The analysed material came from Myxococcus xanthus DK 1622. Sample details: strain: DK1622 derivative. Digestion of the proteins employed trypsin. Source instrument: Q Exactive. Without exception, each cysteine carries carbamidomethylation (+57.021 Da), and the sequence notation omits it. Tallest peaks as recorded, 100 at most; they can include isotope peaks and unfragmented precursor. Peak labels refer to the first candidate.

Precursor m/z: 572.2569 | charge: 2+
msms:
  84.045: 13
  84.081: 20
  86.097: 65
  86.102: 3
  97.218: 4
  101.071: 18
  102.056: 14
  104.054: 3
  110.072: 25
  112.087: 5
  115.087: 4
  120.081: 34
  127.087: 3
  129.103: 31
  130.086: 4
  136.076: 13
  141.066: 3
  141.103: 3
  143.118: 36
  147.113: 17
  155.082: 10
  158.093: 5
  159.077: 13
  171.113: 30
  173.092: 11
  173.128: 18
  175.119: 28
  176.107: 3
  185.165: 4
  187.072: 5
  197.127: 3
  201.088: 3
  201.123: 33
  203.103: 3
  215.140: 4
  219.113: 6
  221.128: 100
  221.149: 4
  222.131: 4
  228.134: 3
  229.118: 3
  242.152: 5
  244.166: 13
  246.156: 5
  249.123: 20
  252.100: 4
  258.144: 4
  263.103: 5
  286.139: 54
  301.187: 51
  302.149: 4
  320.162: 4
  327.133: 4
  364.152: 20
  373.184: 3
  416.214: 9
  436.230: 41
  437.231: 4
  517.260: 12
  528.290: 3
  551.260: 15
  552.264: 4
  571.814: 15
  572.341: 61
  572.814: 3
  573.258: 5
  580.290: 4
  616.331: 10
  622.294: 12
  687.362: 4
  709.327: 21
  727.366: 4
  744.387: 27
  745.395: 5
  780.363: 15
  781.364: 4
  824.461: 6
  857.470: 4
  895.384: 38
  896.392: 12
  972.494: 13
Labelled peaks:
mz,ion
221.13,a2
436.23,y4
895.38,y9
120.08,imm F
175.12,y1
709.33,y7
364.15,b3
249.12,b2
551.26,y5
780.36,y8
622.29,y6
896.39,y9 13C
112.09,imm R-17
158.09,y1-17
437.23,y4 13C
222.13,a2 13C
781.36,y8 13C
552.26,y5 13C
Top hit: TFDASADGFGR
Probability: 0.99
Chemical formula: C49H70N14O18 | Precursor mass error: -0.0 ppm | Explained intensity: 33% | Source protein: Polyketide synthase (MXAN_4297, Q1D4F1) | Protein's organism: Myxococcus xanthus | Precursor neutral mass: 1142.499 Da | Residues whose order the peaks leave open: T1-F2, G8-G10
Probably mixed in: VADLGAVTDGPK (2+, m/z 571.81): y1 147.11, b2 171.11, y2 244.17, b3 286.14, y3 301.19, y4 416.21, y5 517.26, y6 616.33, y7 687.36, y8 744.39, y9 857.47, y10 972.49